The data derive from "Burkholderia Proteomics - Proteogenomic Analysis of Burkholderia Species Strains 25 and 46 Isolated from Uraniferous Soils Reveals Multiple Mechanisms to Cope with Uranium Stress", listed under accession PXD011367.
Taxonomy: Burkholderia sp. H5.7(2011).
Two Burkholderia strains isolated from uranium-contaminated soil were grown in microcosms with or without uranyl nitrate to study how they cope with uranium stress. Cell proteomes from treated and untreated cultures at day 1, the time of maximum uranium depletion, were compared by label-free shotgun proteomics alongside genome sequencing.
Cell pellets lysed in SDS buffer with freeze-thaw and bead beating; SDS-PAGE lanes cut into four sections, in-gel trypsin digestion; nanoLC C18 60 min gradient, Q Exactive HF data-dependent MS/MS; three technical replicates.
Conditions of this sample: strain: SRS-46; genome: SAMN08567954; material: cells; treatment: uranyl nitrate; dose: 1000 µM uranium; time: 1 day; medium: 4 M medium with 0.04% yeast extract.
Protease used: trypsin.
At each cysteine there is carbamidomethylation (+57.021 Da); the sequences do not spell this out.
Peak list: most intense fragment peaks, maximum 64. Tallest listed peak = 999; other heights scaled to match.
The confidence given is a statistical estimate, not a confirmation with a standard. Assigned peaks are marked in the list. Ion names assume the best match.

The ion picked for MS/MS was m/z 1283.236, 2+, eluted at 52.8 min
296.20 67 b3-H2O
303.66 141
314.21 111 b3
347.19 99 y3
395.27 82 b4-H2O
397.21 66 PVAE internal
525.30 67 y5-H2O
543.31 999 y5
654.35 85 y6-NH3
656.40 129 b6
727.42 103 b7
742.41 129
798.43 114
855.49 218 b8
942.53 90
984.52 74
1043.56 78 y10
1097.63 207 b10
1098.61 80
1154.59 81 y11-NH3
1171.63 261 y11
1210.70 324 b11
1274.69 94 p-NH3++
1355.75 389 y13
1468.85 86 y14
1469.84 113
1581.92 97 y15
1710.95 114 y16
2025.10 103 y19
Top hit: LLSVKDAQELIALQASLTQPVAEK - confident
PTMs: none
Formula: C114H197N29O37
Calculated mass: 2564.4425 Da
Bond coverage: 12 of 23
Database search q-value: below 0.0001
Residues the ladder does not order: L1-S3, V4-K5, A12-L13, A15-Q19, P20-V21, A22-K24